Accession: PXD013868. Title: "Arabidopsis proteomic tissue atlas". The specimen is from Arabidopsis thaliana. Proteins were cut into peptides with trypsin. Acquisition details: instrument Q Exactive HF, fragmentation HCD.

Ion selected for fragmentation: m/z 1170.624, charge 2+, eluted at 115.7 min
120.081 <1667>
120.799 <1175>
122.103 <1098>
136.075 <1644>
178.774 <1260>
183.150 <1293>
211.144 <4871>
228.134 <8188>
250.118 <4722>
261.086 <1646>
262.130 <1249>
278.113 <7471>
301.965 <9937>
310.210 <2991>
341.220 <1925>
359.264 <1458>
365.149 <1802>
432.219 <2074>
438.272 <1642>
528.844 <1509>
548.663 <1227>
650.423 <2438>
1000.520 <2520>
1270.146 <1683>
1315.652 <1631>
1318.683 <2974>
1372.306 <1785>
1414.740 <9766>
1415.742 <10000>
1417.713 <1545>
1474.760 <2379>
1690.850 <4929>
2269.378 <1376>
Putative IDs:
#1 LNLPIVTDGVDDSEASEILLVK, very likely
Cleavages seen: 7 of 21
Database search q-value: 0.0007
Species: Arabidopsis thaliana
Observed mass: 2339.233 Da
Residues whose order the peaks leave open: L1-N2, I5-V6, T7-D8, G9-V10, D11-L19, L20-K22
Fragment annotation: 359.264: y3 | 1318.683: y12 | 1474.760: y14 | 1690.850: y16 | 1000.520: y19(2+) | 228.134: b2 | 341.220: b3 | 438.272: b4 | 650.423: b6 | 310.210: PIV internal